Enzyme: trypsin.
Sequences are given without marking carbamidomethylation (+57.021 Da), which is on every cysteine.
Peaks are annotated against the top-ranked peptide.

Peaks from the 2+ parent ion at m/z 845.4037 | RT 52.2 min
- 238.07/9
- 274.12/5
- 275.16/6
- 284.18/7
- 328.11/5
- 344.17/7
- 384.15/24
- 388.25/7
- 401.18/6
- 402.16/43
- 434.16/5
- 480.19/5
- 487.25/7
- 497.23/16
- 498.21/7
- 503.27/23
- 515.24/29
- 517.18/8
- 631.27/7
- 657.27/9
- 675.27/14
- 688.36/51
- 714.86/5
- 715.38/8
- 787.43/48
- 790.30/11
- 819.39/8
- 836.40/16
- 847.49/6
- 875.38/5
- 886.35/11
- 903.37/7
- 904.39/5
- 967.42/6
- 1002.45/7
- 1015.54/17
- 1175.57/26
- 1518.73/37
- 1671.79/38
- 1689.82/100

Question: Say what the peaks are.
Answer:
275.16,y2
384.15,b4-H2O
388.25,y3
402.16,b4
497.23,b5-H2O
498.21,b5-NH3
503.27,y4
515.24,b5
657.27,b6-H2O
675.27,b6
688.36,y6
787.43,y7
790.30,b7
836.40,p-H2O++
886.35,b8-NH3
903.37,b8
1002.45,b9
1015.54,y9
1175.57,y10
1518.73,y13

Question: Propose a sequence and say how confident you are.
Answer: GNTELCDIVNADLQK (99%)

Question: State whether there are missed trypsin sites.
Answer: Zero.

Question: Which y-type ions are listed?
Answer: y2, y3, y4, y6, y7, y9, y10 and y13.

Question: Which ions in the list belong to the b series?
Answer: b4, b5, b6, b7, b8 and b9.

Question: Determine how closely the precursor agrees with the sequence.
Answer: The expected m/z is 845.4093, making the error -6.6 ppm.